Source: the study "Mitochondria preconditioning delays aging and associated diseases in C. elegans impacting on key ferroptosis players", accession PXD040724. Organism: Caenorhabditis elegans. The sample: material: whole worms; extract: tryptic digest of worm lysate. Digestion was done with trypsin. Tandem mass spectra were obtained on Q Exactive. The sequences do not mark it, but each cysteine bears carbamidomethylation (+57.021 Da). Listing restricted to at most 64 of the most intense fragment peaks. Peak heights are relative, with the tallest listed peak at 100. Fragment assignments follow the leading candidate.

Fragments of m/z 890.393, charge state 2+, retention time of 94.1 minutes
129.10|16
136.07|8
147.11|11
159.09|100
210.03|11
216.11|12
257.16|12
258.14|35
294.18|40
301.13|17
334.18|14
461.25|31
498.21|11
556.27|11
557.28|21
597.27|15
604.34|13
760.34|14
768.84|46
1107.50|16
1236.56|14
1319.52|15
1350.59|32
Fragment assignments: 147.11 is y1; 461.25 is y3; 1107.50 is y8; 1236.56 is y9; 1350.59 is y10; 768.84 is y11^2+; 1319.52 is b10; 129.10 is y1-H2O; 257.16 is y2-H2O; 258.14 is y2-NH3; 760.34 is y11-NH3^2+; 216.11 is a2; 301.13 is internal WN; 159.09 is imm. W
Sequences that fit: {"GWWNEEKEMEWQK": 0.99}
Mods: none
Molecular formula: C81H110N20O24S
Monoisotopic mass: 1778.7723 Da
Share of listed intensity explained: 72%
From protein: 2-oxoisovalerate dehydrogenase subunit alpha, mitochondrial (bckd-1A, O45924)
Protein's organism: Caenorhabditis elegans
Neutral mass: 1778.771 Da
Residues the ladder does not order: G1-W2, E6-E10, W11-Q12